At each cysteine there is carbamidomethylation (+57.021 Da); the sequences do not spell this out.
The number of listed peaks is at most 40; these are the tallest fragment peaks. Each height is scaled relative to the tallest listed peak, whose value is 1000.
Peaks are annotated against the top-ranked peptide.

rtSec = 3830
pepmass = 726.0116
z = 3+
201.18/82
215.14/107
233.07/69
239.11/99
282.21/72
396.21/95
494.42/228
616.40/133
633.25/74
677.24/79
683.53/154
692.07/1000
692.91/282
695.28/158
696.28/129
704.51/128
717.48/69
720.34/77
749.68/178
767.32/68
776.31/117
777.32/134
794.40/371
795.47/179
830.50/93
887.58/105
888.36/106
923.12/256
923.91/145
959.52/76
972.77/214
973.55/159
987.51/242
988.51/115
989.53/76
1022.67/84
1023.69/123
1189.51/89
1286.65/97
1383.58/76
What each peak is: 233.07 (b4++) | 239.11 (b2+) | 494.42 (y7++) | 677.24 (b6-H2O+) | 692.07 (y11++) | 695.28 (b6+) | 704.51 (y5+) | 720.34 (p-H2O+++) | 776.31 (b7-H2O+) | 794.40 (b7+) | 795.47 (b7+ M+1) | 987.51 (y7+) | 1189.51 (b11+) | 1286.65 (b12+)
ID: HTPETEVPPSNPWQNWTR (90%)
Calculated monoisotopic mass: 2175.0134 Da
Precursor error: -0.2 ppm
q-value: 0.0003
From protein: Leucine-rich repeat-containing protein 7 (LRRC7, Q96NW7)
Position in protein: 830-847
Species: Homo sapiens
Measured neutral mass: 2175.013 Da
Order not fixed by the main ion series: H1-T2, P3-E4, T5-E6, P8-N11, Q14-R18

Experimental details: The sample analysed here came from Homo sapiens. Digestion was done with trypsin. The instrument in this experiment was Orbitrap Fusion; ions were fragmented by HCD. Fragment masses are of low resolution, good to about 0.5 m/z.